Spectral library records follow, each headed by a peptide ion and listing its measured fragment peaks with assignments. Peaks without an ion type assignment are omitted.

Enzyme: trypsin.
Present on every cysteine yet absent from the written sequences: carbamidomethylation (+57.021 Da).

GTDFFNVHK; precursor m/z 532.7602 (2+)
74.0605	25	immonium T
84.0811	25	immonium K-NH3
88.0396	4	immonium D
110.0713	47	immonium H
120.0806	86	immonium F
129.1020	14	y1-H2O+
130.0860	27	y1-NH3+
131.0813	94	a2+
141.0655	88	b2-H2O+
147.1123	40	y1+
159.0757	36	b2+
199.0713	8	int. TD-H2O
217.0820	11	int. TD
235.1069	53	int. DF-CO
237.1339	12	int. VH
256.0920	87	b3-H2O+
262.1186	4	int. FN
263.1014	11	int. DF
266.1605	45	y2-H2O+
267.1478	9	y2-NH3+
274.1028	35	b3+
284.1709	100	y2+
322.6779	4	y5++
383.2378	17	y3+
396.2137	18	y6++
409.1825	5	int. FFN
410.1718	3	int. DFF
453.7220	18	y7++
480.2572	12	y4-NH3+
497.2831	42	y4+
504.2490	5	y8++
523.7543	13	p-H2O++
524.2090	3	int. DFFN
627.3279	4	y5-NH3+
644.3498	87	y5+
791.4201	39	y6+
906.4373	20	y7+
Estimated confidence: very high

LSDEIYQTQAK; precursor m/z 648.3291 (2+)
129.1022	13	y1-H2O+
136.0760	11	immonium Y
147.1129	14	y1+
173.1282	15	a2+
201.1233	13	b2+
203.0666	11	int. SD
218.1496	16	y2+
245.0773	31	int. DE
298.1402	13	b3-H2O+
332.1093	13	int. SDE
445.1926	41	b4+
447.2561	16	y4+
575.3099	43	y5+
738.3779	100	y6+
851.4600	14	y7+
Estimated confidence: very high

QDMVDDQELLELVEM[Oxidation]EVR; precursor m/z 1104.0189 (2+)
175.1162	37	y1+
226.0793	45	b2-H2O+
274.1871	37	y2+
342.1994	25	int. ELV
346.1400	26	int. DMV
357.1180	43	b3-H2O+
375.1323	70	b3+
403.2299	45	y3+
486.2635	31	y4-CH4SO+
571.2111	32	b5-H2O+
615.3163	86	y10-NH3++
679.3029	100	y5+
778.3671	79	y6+
891.4515	31	y7+
943.3480	25	b8-H2O+
1020.5168	69	y8+
1133.5884	61	y9+
1246.6870	61	y10+
1375.6969	40	y11+
1439.7673	26	y12-CH4SO+
1486.7640	12	y12-NH3+
Estimated confidence: very high

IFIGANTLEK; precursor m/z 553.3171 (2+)
84.0451	7	immonium E-H2O
84.0814	10	immonium K-NH3
86.0971	98	immonium L/I
87.0559	11	immonium N
101.0715	5	int. GA-CO
120.0811	68	immonium F
129.0662	8	int. GA
129.1025	10	y1-H2O+
130.0866	10	y1-NH3+
147.1130	14	y1+
233.1649	100	a2+
242.1496	9	int. IGA
258.1448	13	y2-H2O+
261.1598	43	b2+
276.1549	4	y2+
389.2397	3	y3+
490.2852	2	y4+
675.3661	6	y6+
732.3878	42	y7+
845.4720	32	y8+
Estimated confidence: very high

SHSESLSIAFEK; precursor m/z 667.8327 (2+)
110.0716	19	immonium H
120.0812	13	immonium F
129.1025	10	y1-H2O+
130.0865	12	y1-NH3+
147.1130	15	y1+
197.1035	15	a2+
201.1234	2	int. SL
207.0880	5	b2-H2O+
219.1129	1	int. AF
225.0984	100	b2+
258.1445	9	y2-H2O+
276.1565	9	y2+
277.1204	1	int. FE
294.1190	7	b3-H2O+
312.1296	10	b3+
423.1675	2	b4-H2O+
423.2216	9	y3+
494.2599	14	y4+
528.2044	2	b5+
607.3470	2	y5+
615.3098	2	y11-H2O++
623.2779	2	b6-H2O+
624.3091	4	y11++
641.2968	6	b6+
658.8311	7	p-H2O++
694.3749	6	y6+
710.3073	5	b7-H2O+
728.3226	4	b7+
807.4525	2	y7+
823.3974	2	b8-H2O+
841.4023	2	b8+
894.4938	7	y8+
912.4396	6	b9+
1023.5381	10	y9+
1092.5438	1	y10-H2O+
1110.5681	36	y10+
Estimated confidence: very high

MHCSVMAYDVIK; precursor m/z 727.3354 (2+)
110.0715	21	immonium H
129.1025	14	y1-H2O+
130.0863	11	y1-NH3+
136.0759	14	immonium Y
147.1128	19	y1+
241.1118	18	a2+
251.1013	2	int. YD-CO
260.1967	14	y2+
269.1065	100	b2+
279.0976	2	int. YD
298.0970	6	int. HC
329.1279	2	int. CSV-H2O
347.1368	2	int. CSV
350.1352	2	int. AYD
359.2650	6	y3+
429.1376	23	b3+
474.2928	6	y4+
481.1787	4	int. MAYD
516.1660	3	b4+
597.2275	6	b5-H2O+
615.2403	5	b5+
637.3530	5	y5+
661.8163	13	y11++
708.3995	8	y6+
746.2827	5	b6+
817.3168	7	b7+
839.4333	12	y7+
1025.5336	18	y9+
1095.4055	11	b9+
1185.5631	48	y10+
Estimated confidence: very high